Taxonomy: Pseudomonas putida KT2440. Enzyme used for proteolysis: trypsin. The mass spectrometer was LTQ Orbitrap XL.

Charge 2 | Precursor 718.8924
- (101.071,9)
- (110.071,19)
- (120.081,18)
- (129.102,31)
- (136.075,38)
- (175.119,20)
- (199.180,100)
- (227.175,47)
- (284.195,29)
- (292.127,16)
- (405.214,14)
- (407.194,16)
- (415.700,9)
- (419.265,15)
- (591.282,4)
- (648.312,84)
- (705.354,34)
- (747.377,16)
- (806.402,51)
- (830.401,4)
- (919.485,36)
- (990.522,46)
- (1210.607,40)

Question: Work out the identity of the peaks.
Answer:
y_3+ +MEK: 407.194
y_7+: 705.354
y_8+ +T: 806.402
y_9+ +L: 919.485
y_10+ +A: 990.522
y_12+ +GY: 1210.607
b_2+ +LL: 227.175
b_3+ +G: 284.195
y_1-H2O+: 129.102
a_2+: 199.180
internal-GYA: 292.127
internal-LGYA: 405.214
immonium Y: 136.075

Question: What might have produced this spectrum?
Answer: LLGYALTGAAVMEK (firm)

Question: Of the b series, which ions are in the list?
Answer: b2 and b3.

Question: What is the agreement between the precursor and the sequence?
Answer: The m/z calculates to 718.8945, so the error is -2.9 ppm.

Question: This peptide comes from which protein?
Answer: Rubredoxin-NAD(+) reductase (alkT, Q88C69), residues 357 to 370.